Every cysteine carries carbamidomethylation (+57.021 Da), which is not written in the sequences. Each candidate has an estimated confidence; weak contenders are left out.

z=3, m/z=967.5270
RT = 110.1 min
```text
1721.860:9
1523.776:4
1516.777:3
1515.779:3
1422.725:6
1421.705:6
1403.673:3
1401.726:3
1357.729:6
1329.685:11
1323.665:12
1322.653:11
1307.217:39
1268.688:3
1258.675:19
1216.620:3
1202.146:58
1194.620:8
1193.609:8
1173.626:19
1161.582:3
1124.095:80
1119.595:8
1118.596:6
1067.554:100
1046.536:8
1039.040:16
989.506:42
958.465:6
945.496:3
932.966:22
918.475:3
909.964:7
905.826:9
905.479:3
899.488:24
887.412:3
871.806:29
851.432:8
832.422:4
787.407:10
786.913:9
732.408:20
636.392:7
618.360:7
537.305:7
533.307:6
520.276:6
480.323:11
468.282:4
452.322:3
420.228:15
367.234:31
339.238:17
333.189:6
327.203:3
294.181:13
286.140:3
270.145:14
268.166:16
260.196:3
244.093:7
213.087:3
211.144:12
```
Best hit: VSTPLGVIGVIYESRPNVTADAGALCLK [very likely, 90%]
Mods: only the fixed ones | Molecular formula: C128H214N34O40S | Monoisotopic mass: 2899.5477 Da | Error: +3.9 ppm | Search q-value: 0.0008
Interpreted peaks:
211.144 int(PL)
244.093 int(DAG)
260.196 y2+
268.166 int(PLG)
270.145 b3-H2O+
286.140 int(STP)
327.203 int(GVIG)
367.234 int(PLGV)
420.228 y3+
533.307 y4+
537.305 b6-H2O+
732.408 y7+
786.913 y15++
851.432 y16++
871.806 y25+++
918.475 y9+
932.966 y17++
989.506 y18++
1039.040 y19++
1067.554 y20++
1118.596 y11+
1119.595 y11+ iso1
1124.095 y21++
1173.626 y22++
1202.146 y23++
1258.675 y24++
1307.217 y25++
1329.685 y13+
1357.729 y26++

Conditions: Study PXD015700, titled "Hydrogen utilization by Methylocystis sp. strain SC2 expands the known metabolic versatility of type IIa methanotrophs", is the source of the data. Sample: Methylocystis hydrogenophila. Conditions of this sample: strain: SC2; material: cells. The protease used was trypsin. Recorded on Q Exactive.